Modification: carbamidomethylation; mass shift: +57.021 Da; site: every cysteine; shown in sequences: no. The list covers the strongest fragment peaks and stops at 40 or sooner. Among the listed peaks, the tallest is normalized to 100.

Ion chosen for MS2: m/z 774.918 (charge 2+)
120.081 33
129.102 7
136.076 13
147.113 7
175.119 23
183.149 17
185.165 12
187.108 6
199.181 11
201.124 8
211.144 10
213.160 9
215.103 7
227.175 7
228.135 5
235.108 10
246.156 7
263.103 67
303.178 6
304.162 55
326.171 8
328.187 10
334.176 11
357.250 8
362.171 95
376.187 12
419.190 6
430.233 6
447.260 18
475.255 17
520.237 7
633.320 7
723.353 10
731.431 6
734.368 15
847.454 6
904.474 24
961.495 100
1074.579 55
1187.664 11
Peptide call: FDVIIGGLTITDER [99%]
Modifications: none; Elemental formula: C69H113N17O23; Calculated monoisotopic mass: 1547.8195 Da; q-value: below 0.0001; Source protein: Bacterial extracellular solute-binding protein (VSAL_II0445, B6ER69)
Fragment annotation: 175.12 y1, 304.16 y2, 419.19 y3, 520.24 y4, 633.32 y5, 734.37 y6, 847.45 y7, 904.47 y8, 961.50 y9, 1074.58 y10, 1187.66 y11, 263.10 b2, 362.17 b3, 475.26 b4, 235.11 a2, 334.18 a3, 447.26 a4, 185.17 int VI-CO, 187.11 int DV-CO, 199.18 int II-CO, 213.16 int VI, 215.10 int DV, 227.18 int II, 228.14 int IGG, 328.19 int DVI, 120.08 imm F

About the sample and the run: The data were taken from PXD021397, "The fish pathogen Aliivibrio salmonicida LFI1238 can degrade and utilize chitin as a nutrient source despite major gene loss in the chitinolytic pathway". The sample under study is from Aliivibrio salmonicida LFI1238. Experimental condition: strain: LFI1238; medium: minimal medium with 1% beta-chitin as sole carbon source; time: mid-exponential phase. The protease used was trypsin. MS/MS on Q Exactive, fragmentation by HCD.